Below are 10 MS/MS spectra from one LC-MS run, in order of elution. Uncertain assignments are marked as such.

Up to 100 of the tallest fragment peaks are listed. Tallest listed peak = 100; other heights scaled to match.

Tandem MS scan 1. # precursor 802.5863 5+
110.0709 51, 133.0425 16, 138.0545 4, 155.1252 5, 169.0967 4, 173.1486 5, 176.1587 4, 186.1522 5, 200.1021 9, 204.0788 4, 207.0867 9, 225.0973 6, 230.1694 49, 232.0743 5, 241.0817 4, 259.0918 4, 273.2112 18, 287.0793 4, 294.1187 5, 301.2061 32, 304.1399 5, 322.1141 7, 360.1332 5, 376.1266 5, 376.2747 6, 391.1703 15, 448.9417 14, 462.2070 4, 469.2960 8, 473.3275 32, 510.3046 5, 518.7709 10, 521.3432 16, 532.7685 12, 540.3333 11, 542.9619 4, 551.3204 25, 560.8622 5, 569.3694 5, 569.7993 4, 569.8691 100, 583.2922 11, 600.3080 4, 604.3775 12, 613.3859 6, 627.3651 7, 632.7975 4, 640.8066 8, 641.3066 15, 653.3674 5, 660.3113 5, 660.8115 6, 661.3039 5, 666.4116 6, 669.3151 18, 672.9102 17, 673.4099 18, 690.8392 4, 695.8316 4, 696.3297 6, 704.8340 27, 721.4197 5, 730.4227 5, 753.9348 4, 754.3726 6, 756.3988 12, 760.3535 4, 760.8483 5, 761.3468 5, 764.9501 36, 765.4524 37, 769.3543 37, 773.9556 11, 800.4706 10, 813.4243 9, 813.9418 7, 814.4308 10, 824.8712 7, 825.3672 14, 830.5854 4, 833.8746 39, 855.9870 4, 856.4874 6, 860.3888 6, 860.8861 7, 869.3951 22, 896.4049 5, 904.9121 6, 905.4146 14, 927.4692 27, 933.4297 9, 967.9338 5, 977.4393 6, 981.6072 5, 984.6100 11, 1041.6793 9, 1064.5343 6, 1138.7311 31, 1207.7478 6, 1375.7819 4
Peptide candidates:
- (tmt)-APAASEGNHTDGAEEAAGSC(cam)AQAPSHS(ph)PPNK(tmt)PK(tmt), secure, 99%
What each peak is: 376.27 [y(1)], 473.33 [y(2)], 830.59 [y(3)], 1041.68 [y(5)], 521.34 [y(5)++], 1138.73 [y(6)], 569.87 [y(6)++], 653.37 [y(7)++], 813.94 [y(10)++], 542.96 [y(10)+++], 301.21 [b(1)], 469.30 [b(3)], 540.33 [b(4)], 627.37 [b(5)], 813.42 [b(7)], 927.47 [b(8)], 1064.53 [b(9)], 532.77 [b(9)++], 583.29 [b(10)++], 640.81 [b(11)++], 669.32 [b(12)++], 704.83 [b(13)++], 769.35 [b(14)++], 833.87 [b(15)++], 869.40 [b(16)++], 904.91 [b(17)++], 933.43 [b(18)++], 1207.75 [y(7)-H3PO4], 604.38 [y(7)-H3PO4++], 672.91 [y(8)-H3PO4++], 764.95 [y(10)-H3PO4++], 800.47 [y(11)-H3PO4++], 660.31 [b(12)-H2O++], 695.83 [b(13)-H2O++], 760.35 [b(14)-H2O++], 760.85 [b(14)-NH3++], 824.87 [b(15)-H2O++], 825.37 [b(15)-NH3++], 860.39 [b(16)-H2O++], 860.89 [b(16)-NH3++], 896.40 [b(17)-NH3++], 967.93 [b(19)-H2O++], 273.21 [a(1)], 169.10 [PA internal], 200.10 [AQ internal], 204.08 [C(cam)A-CO internal], 207.09 [SH-H2O internal], 225.10 [SH internal], 232.07 [C(cam)A internal], 241.08 [EE-H2O internal], 259.09 [EE internal], 360.13 [C(cam)AQ internal], 376.13 [AGSC(cam) internal], 666.41 [PPNK(tmt) internal], 110.07 [H immonium], 133.04 [C(cam) immonium], 230.17 [tag ion], 660.81 [b(12)-H2O++ isotope], 673.41 [y(8)-H3PO4++ isotope], 696.33 [b(13)-H2O++ isotope], 761.35 [b(14)-NH3++ isotope], 765.45 [y(10)-H3PO4++ isotope]

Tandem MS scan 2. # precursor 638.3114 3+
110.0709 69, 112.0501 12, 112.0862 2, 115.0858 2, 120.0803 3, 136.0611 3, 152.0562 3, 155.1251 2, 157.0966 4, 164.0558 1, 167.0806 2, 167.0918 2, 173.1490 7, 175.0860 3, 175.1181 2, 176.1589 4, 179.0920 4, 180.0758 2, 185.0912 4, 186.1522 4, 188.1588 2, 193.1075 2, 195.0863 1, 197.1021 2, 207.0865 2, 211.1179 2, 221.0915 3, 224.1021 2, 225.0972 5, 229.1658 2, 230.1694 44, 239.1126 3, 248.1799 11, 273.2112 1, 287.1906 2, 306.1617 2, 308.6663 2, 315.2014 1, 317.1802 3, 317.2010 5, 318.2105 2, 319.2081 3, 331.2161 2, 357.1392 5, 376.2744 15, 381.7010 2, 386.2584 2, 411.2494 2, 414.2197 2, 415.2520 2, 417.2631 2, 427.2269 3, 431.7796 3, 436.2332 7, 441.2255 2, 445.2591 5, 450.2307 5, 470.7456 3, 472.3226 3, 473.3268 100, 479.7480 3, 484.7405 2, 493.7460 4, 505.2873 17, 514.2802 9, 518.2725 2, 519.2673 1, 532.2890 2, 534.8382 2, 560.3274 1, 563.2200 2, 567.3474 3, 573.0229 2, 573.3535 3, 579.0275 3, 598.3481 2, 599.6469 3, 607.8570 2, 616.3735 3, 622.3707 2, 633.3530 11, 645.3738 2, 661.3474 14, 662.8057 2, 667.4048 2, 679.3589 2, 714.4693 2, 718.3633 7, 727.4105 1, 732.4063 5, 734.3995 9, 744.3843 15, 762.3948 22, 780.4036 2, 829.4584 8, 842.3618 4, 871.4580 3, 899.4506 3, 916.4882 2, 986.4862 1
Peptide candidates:
- (tmt)-SQSFT(ph)HSPSGDPK(tmt), uncertain, 60%
- (tmt)-SQSFTHS(ph)PSGDPK(tmt), outside chance, 20%
- (tmt)-SQS(ph)FTHSPSGDPK(tmt), outside chance, 15%
These differ only in where the modification sits.
What each peak is, taking the likeliest candidate: 376.27 [y(1)], 473.33 [y(2)], 645.37 [y(4)], 732.41 [y(5)], 829.46 [y(6)], 916.49 [y(7)], 317.20 [b(1)], 445.26 [b(2)], 532.29 [b(3)], 679.36 [b(4)], 518.27 [y(8)-H2O++], 514.28 [b(3)-H2O], 661.35 [b(4)-H2O], 762.39 [b(5)-H3PO4], 842.36 [b(5)-H2O], 899.45 [b(6)-H3PO4], 450.23 [b(6)-H3PO4++], 986.49 [b(7)-H3PO4], 493.75 [b(7)-H3PO4++], 417.26 [a(2)], 157.10 [SP-CO internal], 167.08 [SP-H2O internal], 185.09 [SP internal], 197.10 [HS-CO internal], 207.09 [HS-H2O internal], 225.10 [HS internal], 357.14 [PSGD internal], 110.07 [H immonium], 120.08 [F immonium], 230.17 [tag ion]

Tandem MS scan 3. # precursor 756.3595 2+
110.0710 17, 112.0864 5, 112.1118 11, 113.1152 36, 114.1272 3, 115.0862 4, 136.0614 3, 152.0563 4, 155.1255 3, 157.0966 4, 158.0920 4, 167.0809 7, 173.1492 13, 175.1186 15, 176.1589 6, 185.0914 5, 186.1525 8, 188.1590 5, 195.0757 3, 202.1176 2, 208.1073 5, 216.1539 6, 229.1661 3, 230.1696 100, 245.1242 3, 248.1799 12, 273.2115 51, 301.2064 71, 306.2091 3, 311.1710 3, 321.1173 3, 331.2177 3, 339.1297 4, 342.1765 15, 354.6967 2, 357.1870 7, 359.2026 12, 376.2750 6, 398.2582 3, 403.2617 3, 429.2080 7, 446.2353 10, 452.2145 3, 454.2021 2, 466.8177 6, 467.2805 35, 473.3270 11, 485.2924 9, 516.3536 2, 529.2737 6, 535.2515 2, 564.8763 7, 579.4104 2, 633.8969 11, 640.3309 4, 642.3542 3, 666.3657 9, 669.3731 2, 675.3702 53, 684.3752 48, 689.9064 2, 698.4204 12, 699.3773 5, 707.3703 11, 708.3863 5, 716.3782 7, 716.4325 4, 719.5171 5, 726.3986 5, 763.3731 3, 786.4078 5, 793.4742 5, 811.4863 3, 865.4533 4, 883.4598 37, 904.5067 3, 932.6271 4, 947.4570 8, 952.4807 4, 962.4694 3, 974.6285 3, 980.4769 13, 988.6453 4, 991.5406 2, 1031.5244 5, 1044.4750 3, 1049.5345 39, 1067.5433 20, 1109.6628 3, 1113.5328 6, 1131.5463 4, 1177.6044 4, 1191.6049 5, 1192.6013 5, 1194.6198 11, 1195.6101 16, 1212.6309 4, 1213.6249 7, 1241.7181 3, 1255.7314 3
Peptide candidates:
- (tmt)-APS(ph)PSGLM(ox)SPSR, probable, 95%
What each peak is: 175.12 [y(1)], 359.20 [y(3)], 446.24 [y(4)], 763.37 [y(7)], 947.46 [y(9)], 301.21 [b(1)], 398.26 [b(2)], 158.09 [y(1)-NH3], 245.12 [y(2)-NH3], 342.18 [y(3)-NH3], 429.21 [y(4)-NH3], 529.27 [y(5)-CH4SO], 642.35 [y(6)-CH4SO], 699.38 [y(7)-CH4SO], 786.41 [y(8)-CH4SO], 883.46 [y(9)-CH4SO], 1113.53 [y(11)-H3PO4], 467.28 [b(3)-H3PO4], 708.39 [b(6)-H3PO4], 273.21 [a(1)], 707.37 [precursor-H3PO4++], 112.09 [R-NH3 immonium], 230.17 [tag ion]

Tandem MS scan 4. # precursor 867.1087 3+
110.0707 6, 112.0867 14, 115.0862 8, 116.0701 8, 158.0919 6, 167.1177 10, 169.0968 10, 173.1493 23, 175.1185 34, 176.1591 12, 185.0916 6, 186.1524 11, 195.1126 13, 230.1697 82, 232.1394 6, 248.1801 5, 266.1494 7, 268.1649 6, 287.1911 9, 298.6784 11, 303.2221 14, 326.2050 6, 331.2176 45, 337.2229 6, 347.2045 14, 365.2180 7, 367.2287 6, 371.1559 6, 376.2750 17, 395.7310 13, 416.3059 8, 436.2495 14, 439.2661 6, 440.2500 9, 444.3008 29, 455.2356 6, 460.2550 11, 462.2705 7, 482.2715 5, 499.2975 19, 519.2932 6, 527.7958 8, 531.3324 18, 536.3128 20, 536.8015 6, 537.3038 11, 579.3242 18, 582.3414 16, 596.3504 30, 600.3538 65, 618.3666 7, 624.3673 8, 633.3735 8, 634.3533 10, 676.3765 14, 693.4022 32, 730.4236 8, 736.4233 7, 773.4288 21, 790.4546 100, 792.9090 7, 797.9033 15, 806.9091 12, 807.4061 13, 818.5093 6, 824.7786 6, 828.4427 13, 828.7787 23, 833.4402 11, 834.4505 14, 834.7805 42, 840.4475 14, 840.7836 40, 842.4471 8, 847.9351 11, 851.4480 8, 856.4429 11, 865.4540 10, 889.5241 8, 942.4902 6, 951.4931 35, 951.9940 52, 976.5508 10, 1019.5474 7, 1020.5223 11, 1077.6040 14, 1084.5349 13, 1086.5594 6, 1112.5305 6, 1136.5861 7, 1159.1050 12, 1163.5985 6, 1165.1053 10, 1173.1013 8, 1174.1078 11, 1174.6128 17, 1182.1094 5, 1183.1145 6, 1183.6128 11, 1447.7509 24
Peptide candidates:
- (tmt)-TLSS(ph)PSNRPSGETSVPPPPAVGR, probable, 85%
- (tmt)-TLSSPS(ph)NRPSGETSVPPPPAVGR, outside chance, 10%
These differ only in where the modification sits.
What each peak is, taking the likeliest candidate: 175.12 [y(1)], 232.14 [y(2)], 499.30 [y(5)], 596.35 [y(6)], 298.68 [y(6)++], 693.40 [y(7)], 347.20 [y(7)++], 790.45 [y(8)], 395.73 [y(8)++], 889.52 [y(9)], 976.55 [y(10)], 1077.60 [y(11)], 1447.75 [y(15)], 951.49 [y(19)++], 331.22 [b(1)], 444.30 [b(2)], 531.33 [b(3)], 158.09 [y(1)-NH3], 482.27 [y(5)-NH3], 579.32 [y(6)-NH3], 676.38 [y(7)-NH3], 773.43 [y(8)-NH3], 942.49 [y(19)-H2O++], 600.35 [b(4)-H3PO4], 527.80 [b(8)-H3PO4++], 806.91 [b(14)-H3PO4++], 856.44 [b(15)-H3PO4++], 303.22 [a(1)], 416.31 [a(2)], 834.45 [precursor-H3PO4+++], 167.12 [PP-CO internal], 169.10 [PA internal], 185.09 [PS internal], 195.11 [PP internal], 266.15 [PPA internal], 268.16 [PAV internal], 365.22 [PPAV internal], 371.16 [PSGE internal], 455.24 [PSNR internal], 460.26 [PPPPA internal], 462.27 [PPPAV internal], 519.29 [PPPAVG internal], 112.09 [R-NH3 immonium], 230.17 [tag ion], 807.41 [b(14)-H3PO4++ isotope], 951.99 [y(19)++ isotope]

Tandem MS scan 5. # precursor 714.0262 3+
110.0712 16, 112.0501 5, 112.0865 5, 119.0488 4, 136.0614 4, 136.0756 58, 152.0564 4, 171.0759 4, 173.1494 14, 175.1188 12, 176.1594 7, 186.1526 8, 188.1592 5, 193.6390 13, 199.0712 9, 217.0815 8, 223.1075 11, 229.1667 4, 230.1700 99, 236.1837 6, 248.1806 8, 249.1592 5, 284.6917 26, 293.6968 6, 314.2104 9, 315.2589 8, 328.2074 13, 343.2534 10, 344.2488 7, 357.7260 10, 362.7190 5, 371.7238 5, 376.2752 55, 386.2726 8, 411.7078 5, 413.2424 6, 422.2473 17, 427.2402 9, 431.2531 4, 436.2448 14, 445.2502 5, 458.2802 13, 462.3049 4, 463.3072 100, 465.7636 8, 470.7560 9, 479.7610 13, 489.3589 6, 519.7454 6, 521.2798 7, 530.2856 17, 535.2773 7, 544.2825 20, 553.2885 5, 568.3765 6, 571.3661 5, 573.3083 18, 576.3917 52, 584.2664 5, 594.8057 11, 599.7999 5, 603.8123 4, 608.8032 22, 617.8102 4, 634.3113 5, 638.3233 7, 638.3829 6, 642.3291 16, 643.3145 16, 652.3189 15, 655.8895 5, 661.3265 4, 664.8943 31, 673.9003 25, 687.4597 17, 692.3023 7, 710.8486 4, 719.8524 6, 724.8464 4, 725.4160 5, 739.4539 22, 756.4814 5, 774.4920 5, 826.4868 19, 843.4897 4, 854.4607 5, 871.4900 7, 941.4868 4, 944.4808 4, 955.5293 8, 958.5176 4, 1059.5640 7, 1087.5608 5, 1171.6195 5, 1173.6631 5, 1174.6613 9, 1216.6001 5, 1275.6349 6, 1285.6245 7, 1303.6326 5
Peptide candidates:
- (tmt)-RLS(ph)SSESEESYLSK(tmt), favoured, 75%
- (tmt)-RLSS(ph)SESEESYLSK(tmt), outside chance, 25%
These differ only in where the modification sits.
What each peak is, taking the likeliest candidate: 376.28 [y(1)], 463.31 [y(2)], 576.39 [y(3)], 739.45 [y(4)], 826.49 [y(5)], 955.53 [y(6)], 386.27 [b(1)], 193.64 [b(1)++], 568.38 [b(3)-H3PO4], 284.69 [b(3)-H3PO4++], 328.21 [b(4)-H3PO4++], 371.72 [b(5)-H3PO4++], 411.71 [b(5)-H2O++], 871.49 [b(6)-H3PO4], 436.24 [b(6)-H3PO4++], 958.52 [b(7)-H3PO4], 479.76 [b(7)-H3PO4++], 519.75 [b(7)-H2O++], 1087.56 [b(8)-H3PO4], 544.28 [b(8)-H3PO4++], 584.27 [b(8)-H2O++], 1216.60 [b(9)-H3PO4], 608.80 [b(9)-H3PO4++], 1303.63 [b(10)-H3PO4], 652.32 [b(10)-H3PO4++], 692.30 [b(10)-H2O++], 199.07 [SE-H2O internal], 217.08 [SE internal], 112.09 [R-NH3 immonium], 136.08 [Y immonium], 230.17 [tag ion]

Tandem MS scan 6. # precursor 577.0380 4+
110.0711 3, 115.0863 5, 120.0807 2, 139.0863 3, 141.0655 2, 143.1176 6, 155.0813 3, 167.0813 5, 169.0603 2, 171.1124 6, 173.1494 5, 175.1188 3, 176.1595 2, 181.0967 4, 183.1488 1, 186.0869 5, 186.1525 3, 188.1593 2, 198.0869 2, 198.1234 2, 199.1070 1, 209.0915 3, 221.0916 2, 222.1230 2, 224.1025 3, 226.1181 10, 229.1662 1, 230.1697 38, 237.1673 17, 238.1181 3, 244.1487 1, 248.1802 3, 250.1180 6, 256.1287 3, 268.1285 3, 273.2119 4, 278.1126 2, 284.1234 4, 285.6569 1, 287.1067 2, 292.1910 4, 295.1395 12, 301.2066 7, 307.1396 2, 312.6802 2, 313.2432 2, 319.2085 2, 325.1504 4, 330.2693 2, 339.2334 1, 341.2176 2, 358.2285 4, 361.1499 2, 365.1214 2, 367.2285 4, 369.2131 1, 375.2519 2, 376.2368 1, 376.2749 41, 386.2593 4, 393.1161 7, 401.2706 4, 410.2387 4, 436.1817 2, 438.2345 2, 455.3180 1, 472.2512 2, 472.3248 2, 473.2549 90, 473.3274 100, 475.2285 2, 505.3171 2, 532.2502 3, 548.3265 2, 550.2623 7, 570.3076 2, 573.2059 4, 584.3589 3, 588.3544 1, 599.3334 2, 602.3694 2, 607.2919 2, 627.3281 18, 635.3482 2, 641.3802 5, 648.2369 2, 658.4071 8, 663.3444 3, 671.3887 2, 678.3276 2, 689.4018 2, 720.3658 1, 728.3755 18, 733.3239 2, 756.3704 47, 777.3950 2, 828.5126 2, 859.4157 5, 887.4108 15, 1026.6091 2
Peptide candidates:
- (tmt)-AGDPGEMPQS(ph)PTGLGQPK(tmt), secure, 98%
What each peak is: 376.27 [y(1)], 473.33 [y(2)], 237.17 [y(2)++], 658.41 [y(4)], 828.51 [y(6)], 1026.61 [y(8)], 301.21 [b(1)], 358.23 [b(2)], 473.25 [b(3)], 570.31 [b(4)], 627.33 [b(5)], 756.37 [b(6)], 887.41 [b(7)], 455.32 [y(2)-H2O], 584.36 [y(3)-NH3], 641.38 [y(4)-NH3], 859.42 [y(14)-H2O++], 273.21 [a(1)], 599.33 [a(5)], 728.38 [a(6)], 143.12 [GL-CO internal], 155.08 [PG internal], 171.11 [GL internal], 181.10 [PT-H2O internal], 186.09 [GQ internal], 198.12 [PQ-CO internal], 199.11 [PT internal], 226.12 [PQ internal], 238.12 [PTG-H2O internal], 256.13 [PTG internal], 284.12 [PGE internal], 369.21 [PTGL internal], 393.12 [PQS(ph) internal], 648.24 [PQS(ph)PTG internal], 230.17 [tag ion]

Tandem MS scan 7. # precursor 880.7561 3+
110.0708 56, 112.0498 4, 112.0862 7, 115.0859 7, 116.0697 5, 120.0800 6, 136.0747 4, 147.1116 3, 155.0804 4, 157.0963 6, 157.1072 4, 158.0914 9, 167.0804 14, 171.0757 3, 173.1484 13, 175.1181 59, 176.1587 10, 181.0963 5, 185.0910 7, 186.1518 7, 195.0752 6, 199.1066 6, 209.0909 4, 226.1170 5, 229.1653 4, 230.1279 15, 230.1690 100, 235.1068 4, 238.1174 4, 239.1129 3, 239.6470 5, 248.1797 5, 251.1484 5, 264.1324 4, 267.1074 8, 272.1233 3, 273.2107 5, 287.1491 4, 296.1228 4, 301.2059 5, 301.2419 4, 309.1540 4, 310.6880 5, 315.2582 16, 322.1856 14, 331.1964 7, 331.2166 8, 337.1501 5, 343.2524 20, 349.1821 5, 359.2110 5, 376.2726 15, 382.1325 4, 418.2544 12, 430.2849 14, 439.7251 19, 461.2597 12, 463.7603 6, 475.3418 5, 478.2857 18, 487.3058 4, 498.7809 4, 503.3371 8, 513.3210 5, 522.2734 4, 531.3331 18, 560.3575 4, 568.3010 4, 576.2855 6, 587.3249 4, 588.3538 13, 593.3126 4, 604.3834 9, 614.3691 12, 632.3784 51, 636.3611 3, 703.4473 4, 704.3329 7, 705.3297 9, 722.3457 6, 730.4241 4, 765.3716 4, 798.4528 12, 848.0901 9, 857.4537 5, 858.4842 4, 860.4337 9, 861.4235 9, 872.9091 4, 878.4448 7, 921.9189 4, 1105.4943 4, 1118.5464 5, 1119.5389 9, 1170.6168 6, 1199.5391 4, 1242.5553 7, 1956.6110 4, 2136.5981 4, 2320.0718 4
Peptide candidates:
- (tmt)-LSTTPS(ph)PTSSLHEDGVEDFRR, probable, 95%
What each peak is: 175.12 [y(1)], 331.22 [y(2)], 478.29 [y(3)], 239.65 [y(3)++], 593.31 [y(4)], 722.35 [y(5)], 878.44 [y(7)], 439.73 [y(7)++], 872.91 [y(15)++], 343.25 [b(1)], 430.28 [b(2)], 531.33 [b(3)], 632.38 [b(4)], 157.11 [y(1)-H2O], 158.09 [y(1)-NH3], 461.26 [y(3)-NH3], 576.29 [y(4)-NH3], 705.33 [y(5)-NH3], 860.43 [y(7)-H2O], 861.42 [y(7)-NH3], 1105.49 [y(9)-NH3], 1242.56 [y(10)-NH3], 513.32 [b(3)-H2O], 614.37 [b(4)-H2O], 798.45 [b(6)-H3PO4], 1170.62 [b(10)-H3PO4], 315.26 [a(1)], 503.34 [a(3)], 604.38 [a(4)], 848.09 [precursor-H3PO4+++], 157.10 [GV internal], 181.10 [TP-H2O internal], 199.11 [TP internal], 239.11 [HE-CO internal], 251.15 [LH internal], 267.11 [HE internal], 272.12 [DGV internal], 382.13 [HED internal], 110.07 [H immonium], 112.09 [R-NH3 immonium], 120.08 [F immonium], 230.17 [tag ion]

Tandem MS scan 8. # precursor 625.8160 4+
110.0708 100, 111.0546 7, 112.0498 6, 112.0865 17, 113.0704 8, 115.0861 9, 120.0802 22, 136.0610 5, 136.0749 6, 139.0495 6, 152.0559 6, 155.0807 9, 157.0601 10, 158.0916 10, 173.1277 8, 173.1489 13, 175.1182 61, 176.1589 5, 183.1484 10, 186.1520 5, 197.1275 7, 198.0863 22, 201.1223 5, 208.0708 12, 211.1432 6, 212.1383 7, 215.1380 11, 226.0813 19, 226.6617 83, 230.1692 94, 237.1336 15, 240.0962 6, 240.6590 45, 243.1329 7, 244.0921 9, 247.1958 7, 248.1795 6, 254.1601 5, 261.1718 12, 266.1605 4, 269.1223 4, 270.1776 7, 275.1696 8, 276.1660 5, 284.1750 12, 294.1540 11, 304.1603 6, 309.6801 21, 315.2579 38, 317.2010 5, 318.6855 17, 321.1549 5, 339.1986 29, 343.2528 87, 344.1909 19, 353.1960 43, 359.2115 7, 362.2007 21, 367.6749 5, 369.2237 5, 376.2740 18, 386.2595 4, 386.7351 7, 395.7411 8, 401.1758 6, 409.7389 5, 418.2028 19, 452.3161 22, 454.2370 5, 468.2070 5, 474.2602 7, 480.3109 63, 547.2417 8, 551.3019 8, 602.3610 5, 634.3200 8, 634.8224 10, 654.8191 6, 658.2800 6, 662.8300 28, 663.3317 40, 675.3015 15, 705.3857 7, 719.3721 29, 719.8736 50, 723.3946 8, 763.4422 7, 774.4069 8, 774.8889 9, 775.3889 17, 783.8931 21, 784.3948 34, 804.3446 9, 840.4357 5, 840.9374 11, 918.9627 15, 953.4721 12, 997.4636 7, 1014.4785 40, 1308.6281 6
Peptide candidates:
- (tmt)-LHSS(ph)SLELGPRPLEQENER, favoured, 75%
- (tmt)-LHS(ph)SSLELGPRPLEQENER, outside chance, 20%
These differ only in where the modification sits.
What each peak is, taking the likeliest candidate: 175.12 [y(1)], 304.16 [y(2)], 418.20 [y(3)], 547.24 [y(4)], 675.30 [y(5)], 804.34 [y(6)], 1014.48 [y(8)], 634.32 [y(10)++], 662.83 [y(11)++], 719.37 [y(12)++], 783.89 [y(13)++], 840.44 [y(14)++], 343.25 [b(1)], 480.31 [b(2)], 240.66 [b(2)++], 284.18 [b(3)++], 367.67 [b(4)++], 158.09 [y(1)-NH3], 401.18 [y(3)-NH3], 658.28 [y(5)-NH3], 774.89 [y(13)-H2O++], 275.17 [b(3)-H2O++], 318.69 [b(4)-H3PO4++], 723.39 [b(5)-H3PO4], 362.20 [b(5)-H3PO4++], 315.26 [a(1)], 452.32 [a(2)], 155.08 [GP internal], 173.13 [SL-CO internal], 183.15 [PL-CO internal], 201.12 [SL internal], 211.14 [PL internal], 215.14 [LE-CO internal], 226.08 [EN-H2O internal], 243.13 [LE internal], 244.09 [EN internal], 254.16 [PR internal], 110.07 [H immonium], 112.09 [R-NH3 immonium], 230.17 [tag ion], 634.82 [y(10)++ isotope], 663.33 [y(11)++ isotope], 719.87 [y(12)++ isotope], 784.39 [y(13)++ isotope]

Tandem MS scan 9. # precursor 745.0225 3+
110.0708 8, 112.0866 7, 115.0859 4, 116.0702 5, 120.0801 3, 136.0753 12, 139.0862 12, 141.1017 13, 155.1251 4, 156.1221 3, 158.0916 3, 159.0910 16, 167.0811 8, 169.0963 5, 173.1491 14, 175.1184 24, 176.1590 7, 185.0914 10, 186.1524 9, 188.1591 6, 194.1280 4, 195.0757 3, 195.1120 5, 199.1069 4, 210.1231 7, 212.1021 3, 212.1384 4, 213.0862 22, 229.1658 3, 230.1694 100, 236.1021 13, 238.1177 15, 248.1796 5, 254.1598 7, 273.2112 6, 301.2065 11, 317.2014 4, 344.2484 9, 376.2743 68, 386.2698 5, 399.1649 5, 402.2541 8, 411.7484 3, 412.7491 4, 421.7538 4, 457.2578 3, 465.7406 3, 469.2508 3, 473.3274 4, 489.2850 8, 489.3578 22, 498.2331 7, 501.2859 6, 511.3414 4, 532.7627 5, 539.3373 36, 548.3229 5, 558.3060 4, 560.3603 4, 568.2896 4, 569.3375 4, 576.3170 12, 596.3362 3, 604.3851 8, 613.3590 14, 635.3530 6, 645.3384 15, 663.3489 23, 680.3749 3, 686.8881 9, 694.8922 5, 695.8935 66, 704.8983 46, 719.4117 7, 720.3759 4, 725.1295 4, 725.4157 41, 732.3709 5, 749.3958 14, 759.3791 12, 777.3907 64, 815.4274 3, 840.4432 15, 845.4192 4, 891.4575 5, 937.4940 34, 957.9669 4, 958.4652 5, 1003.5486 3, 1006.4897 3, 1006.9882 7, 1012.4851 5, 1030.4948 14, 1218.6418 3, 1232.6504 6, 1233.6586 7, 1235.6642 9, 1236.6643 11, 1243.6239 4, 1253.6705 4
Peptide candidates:
- (tmt)-ATSSSNPSS(ph)PAPDWYK(tmt), favoured, 80%
- (tmt)-ATSSSNPS(ph)SPAPDWYK(tmt), outside chance, 20%
These differ only in where the modification sits.
What each peak is, taking the likeliest candidate: 376.27 [y(1)], 539.34 [y(2)], 725.42 [y(3)], 840.44 [y(4)], 937.49 [y(5)], 469.25 [y(5)++], 301.21 [b(1)], 402.25 [b(2)], 489.29 [b(3)], 576.32 [b(4)], 663.35 [b(5)], 777.39 [b(6)], 558.31 [b(4)-H2O], 645.34 [b(5)-H2O], 759.38 [b(6)-H2O], 1030.49 [b(9)-H3PO4], 273.21 [a(1)], 548.32 [a(4)], 635.35 [a(5)], 749.40 [a(6)], 399.16 [PDW internal], 136.08 [Y immonium], 159.09 [W immonium], 230.17 [tag ion]

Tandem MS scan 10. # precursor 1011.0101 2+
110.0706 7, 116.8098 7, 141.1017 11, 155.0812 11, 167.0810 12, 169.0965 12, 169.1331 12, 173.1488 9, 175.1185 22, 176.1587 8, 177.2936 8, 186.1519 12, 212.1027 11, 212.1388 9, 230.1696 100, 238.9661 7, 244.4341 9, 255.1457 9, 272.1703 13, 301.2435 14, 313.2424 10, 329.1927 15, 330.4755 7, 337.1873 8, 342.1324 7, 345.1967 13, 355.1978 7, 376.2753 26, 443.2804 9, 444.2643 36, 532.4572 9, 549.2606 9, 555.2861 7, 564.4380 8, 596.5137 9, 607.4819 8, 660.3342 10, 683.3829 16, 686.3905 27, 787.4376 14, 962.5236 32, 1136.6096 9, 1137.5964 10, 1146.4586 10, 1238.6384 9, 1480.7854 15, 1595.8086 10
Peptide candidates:
- (tmt)-VDIETPNLEGTLT(ph)GPR, uncertain, 50%
- (tmt)-VDIETPNLEGT(ph)LTGPR, uncertain, 40%
These differ only in where the modification sits.
What each peak is, taking the likeliest candidate: 175.12 [y(1)], 272.17 [y(2)], 329.19 [y(3)], 444.26 [b(2)], 686.39 [b(4)], 787.44 [b(5)], 255.15 [y(2)-NH3], 683.38 [y(7)-H3PO4], 1136.61 [y(11)-H3PO4], 301.24 [a(1)], 230.17 [tag ion]

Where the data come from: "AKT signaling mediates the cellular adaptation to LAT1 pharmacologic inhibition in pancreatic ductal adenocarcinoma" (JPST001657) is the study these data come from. This one is from Homo sapiens. Digested with trypsin. Spectra were acquired on Q Exactive.